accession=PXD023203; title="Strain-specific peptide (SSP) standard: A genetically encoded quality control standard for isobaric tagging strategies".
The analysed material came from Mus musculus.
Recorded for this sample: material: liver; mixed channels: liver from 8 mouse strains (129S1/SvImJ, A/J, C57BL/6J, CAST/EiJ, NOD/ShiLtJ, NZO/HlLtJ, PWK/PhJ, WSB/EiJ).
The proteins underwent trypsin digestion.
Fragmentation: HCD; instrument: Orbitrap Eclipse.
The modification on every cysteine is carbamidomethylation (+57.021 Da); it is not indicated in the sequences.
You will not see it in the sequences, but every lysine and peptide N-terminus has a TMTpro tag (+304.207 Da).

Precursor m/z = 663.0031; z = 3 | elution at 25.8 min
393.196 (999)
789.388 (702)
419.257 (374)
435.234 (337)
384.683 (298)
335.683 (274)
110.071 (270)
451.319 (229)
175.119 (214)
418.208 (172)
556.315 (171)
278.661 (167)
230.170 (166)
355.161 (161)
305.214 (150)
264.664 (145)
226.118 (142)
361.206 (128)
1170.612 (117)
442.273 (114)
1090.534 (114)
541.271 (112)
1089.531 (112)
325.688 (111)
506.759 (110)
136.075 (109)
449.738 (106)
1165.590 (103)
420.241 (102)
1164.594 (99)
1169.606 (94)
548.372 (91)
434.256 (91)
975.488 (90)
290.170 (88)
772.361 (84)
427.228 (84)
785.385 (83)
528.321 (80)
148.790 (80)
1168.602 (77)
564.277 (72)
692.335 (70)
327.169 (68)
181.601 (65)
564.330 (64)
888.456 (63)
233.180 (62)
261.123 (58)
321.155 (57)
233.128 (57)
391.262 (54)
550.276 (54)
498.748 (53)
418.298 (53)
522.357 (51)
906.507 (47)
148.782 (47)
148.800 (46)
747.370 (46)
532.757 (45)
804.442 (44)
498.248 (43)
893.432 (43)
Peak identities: y1 +R = 175.119, y3 +PY = 435.234, y4 +E = 564.277, y5 +Q = 692.335, y6 +P = 789.388, y7 +V = 888.456, y8 +S = 975.488, y9 +N = 1089.531, b1 +N = 419.257, b2 +H = 556.315, b2++ = 278.661, b3++ +N = 335.683, b4 +D = 785.385, b4++ = 393.196, b5++ +L = 449.738, b6++ +N = 506.759, b7++ +S = 550.276, y2-NH3 = 321.155, y3-NH3 = 418.208, y6-NH3 = 772.361, b3-NH3++ = 327.169, b4-NH3++ = 384.683, b6-NH3++ = 498.248, b7-H2O++ = 541.271, a1 = 391.262, a2 = 528.321, internal PQ = 226.118, internal PY-CO = 233.128, internal PY = 261.123, internal PQE = 355.161, Imm-H = 110.071, Imm-Y = 136.075, cleaved tag = 305.214, b6-NH3++ iso1 = 498.748, y9 iso1 = 1090.534
Sequence: NHNDLNSVPQEPYR (near certain, 99%)
Elemental formula: C79[13C]7H132N24[15N]2O28
Calculated monoisotopic mass: 1985.9880 Da
Mass error: -0.3 ppm
Bond coverage: 12 of 13
Protein: Lysosomal alpha-glucosidase (Gaa, P70699)
Residues: 673-686
Organism: Mus musculus
Order taken from the database: P12-Y13